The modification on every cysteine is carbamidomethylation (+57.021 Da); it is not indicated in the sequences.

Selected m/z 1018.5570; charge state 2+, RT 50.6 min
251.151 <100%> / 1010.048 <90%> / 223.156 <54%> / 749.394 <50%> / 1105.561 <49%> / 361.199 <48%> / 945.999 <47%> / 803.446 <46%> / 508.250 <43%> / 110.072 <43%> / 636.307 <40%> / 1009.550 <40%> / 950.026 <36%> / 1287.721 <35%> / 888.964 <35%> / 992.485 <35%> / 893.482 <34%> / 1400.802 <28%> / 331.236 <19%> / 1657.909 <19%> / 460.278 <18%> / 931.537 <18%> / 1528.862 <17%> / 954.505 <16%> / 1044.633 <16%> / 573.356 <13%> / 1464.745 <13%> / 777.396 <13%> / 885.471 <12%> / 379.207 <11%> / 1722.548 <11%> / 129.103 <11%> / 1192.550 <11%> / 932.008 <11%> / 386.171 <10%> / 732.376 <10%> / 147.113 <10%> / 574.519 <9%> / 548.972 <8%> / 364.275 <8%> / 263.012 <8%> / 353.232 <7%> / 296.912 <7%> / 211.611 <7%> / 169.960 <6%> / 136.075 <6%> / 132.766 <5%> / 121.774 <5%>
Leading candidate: HLQEQLNELKTEIEALK [very strong, 99%]
Mods: none
Calculated monoisotopic mass: 2035.0950 Da
Explained intensity: 82%
Residues whose order the peaks leave open: N7-E8, T11-E12
What each peak is: immonium H = 110.072, y1-H2O = 129.103, y1 = 147.113, a2 = 223.156, b2 = 251.151, y3 = 331.236, b3-H2O = 361.199, b3 = 379.207, int. QEQ = 386.171, y4 = 460.278, b4 = 508.250, y5 = 573.356, b5 = 636.307, b12^2+ = 732.376, b6 = 749.394, y7 = 803.446, b15^2+ = 888.964, y15^2+ = 893.482, y8 = 931.537, y16^2+ = 950.026, b8 = 992.485, precursor-H2O^2+ = 1009.550, precursor-NH3^2+ = 1010.048, y9 = 1044.633, b9 = 1105.561, y11 = 1287.721, y12 = 1400.802, y13 = 1528.862, y14 = 1657.909

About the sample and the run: Biological source: Homo sapiens. The protease used was trypsin. Frag. method: HCD.